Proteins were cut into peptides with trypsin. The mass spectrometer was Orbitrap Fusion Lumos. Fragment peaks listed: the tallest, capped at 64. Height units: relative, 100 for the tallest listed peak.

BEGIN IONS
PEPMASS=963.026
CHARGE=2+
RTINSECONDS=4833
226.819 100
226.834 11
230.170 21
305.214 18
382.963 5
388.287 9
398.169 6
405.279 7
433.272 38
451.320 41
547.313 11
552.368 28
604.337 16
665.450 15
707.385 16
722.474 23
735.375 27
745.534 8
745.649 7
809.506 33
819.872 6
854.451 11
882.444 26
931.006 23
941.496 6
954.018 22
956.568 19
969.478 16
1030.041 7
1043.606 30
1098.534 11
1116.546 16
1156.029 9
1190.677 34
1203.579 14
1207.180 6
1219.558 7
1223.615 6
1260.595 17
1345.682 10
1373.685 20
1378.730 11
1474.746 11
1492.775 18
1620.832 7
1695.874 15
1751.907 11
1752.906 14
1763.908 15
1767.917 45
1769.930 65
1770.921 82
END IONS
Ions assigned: tag ion at 305.21; a1 at 405.28; b1 at 433.27; y1 at 451.32; b2 at 547.31; y2 at 552.37; b3 at 604.34; y3 at 665.45; a4 at 707.39; y4 at 722.47; b4 at 735.38; y5 at 809.51; a5 at 854.45; b5 at 882.44; parent-H2O++ at 954.02; y6 at 956.57; b6 at 969.48; y7 at 1043.61; b7-H2O at 1098.53; b7 at 1116.55; y8 at 1190.68; b8 at 1203.58; b9 at 1260.60; a10 at 1345.68; b10 at 1373.69; y10 at 1378.73; b11 at 1474.75; y11 at 1492.78
Peptide candidates:
1) [TMTpro]-QNGMFSFSGLTK[TMTpro] (prob. 0.99)
Molecular formula: C74[13C]14H139N17[15N]4O24S
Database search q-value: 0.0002
Precursor neutral mass: 1924.037 Da
Order taken from the database: none